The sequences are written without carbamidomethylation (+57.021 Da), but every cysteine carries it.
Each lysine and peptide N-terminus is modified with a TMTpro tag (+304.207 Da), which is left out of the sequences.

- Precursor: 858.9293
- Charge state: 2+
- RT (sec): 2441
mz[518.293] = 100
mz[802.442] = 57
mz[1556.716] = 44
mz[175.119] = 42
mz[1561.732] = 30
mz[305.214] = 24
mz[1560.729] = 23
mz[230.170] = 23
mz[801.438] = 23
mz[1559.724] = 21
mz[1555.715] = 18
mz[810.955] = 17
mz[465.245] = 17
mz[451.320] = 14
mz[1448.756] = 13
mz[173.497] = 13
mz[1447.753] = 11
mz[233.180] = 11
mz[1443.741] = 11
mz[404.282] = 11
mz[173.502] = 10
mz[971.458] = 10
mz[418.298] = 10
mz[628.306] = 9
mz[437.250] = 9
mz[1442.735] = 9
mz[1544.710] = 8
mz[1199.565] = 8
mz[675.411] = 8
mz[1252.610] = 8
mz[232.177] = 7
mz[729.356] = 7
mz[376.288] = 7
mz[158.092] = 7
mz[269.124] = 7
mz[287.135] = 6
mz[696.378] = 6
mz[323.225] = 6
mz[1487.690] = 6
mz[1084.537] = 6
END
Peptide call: CYTQNIDTLER
Conf.: 99%
Other contenders: none in contention
Calculated monoisotopic mass: 1715.8473 Da; Error: -1.9 ppm; Intensity explained: 37%; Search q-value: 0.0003; Protein match: NAD-dependent protein deacetylase sirtuin-2 (Sirt2, Q5RJQ4); Residues: 127-137; Order taken from the database: Q4-N5, T8-E10
Fragment ions: {"y_1-NH3": 158.09, "y_1": 175.12, "y_2-NH3": 287.14, "tag ion": 305.21, "a_1": 437.25, "b_1": 465.25, "y_4": 518.29, "b_2": 628.31, "b_3": 729.36, "b_5": 971.46, "b_6": 1084.54, "b_7": 1199.57, "y_10": 1252.61}

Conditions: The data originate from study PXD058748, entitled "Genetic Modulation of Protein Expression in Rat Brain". The sample originates from Rattus norvegicus. Sample details: material: whole brain. The proteins had been digested by trypsin. For these measurements the instrument was Orbitrap Fusion and fragmentation was done by HCD.